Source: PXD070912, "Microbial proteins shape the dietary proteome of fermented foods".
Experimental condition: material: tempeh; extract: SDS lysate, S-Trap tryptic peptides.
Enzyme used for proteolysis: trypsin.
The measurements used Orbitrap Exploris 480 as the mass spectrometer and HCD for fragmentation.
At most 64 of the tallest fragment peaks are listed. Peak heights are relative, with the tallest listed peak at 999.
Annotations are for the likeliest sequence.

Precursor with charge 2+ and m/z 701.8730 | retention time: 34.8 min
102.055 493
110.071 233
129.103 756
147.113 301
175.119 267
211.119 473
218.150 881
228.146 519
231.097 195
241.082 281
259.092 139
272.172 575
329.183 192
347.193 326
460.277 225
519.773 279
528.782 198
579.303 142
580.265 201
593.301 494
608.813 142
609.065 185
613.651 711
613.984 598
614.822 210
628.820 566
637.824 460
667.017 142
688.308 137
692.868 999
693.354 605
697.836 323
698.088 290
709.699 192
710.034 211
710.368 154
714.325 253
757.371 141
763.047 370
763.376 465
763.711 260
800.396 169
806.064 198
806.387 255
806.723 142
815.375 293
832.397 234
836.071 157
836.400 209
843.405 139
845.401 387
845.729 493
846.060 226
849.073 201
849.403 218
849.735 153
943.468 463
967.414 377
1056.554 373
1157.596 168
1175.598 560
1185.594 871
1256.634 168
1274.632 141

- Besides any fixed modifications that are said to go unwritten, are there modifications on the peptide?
  None to report.

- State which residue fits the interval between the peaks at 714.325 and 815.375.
  It works out to 101.050, which fits threonine (T) (residue mass 101.048).

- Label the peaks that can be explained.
  y1+ 147.113
y2+ 218.150
y3+ 347.193
y4+ 460.277
y10+ 1175.598
b2+ 228.146
b6+ 714.325
b7+ 815.375
b8+ 943.468
b9+ 1056.554
b9++ 528.782
b10+ 1185.594
b10++ 593.301
b11+ 1256.634
b11++ 628.820
y1-H2O+ 129.103
y3-H2O+ 329.183
y10-H2O+ 1157.596
y10-H2O++ 579.303
b2-NH3+ 211.119
b9-H2O++ 519.773
prec-H2O++ 692.868
prec-NH3++ 693.354
internal ET 231.097
internal EE-H2O 241.082
internal EE 259.092
E immonium 102.055

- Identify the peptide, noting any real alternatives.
  ARPMEETKLEAK, 99%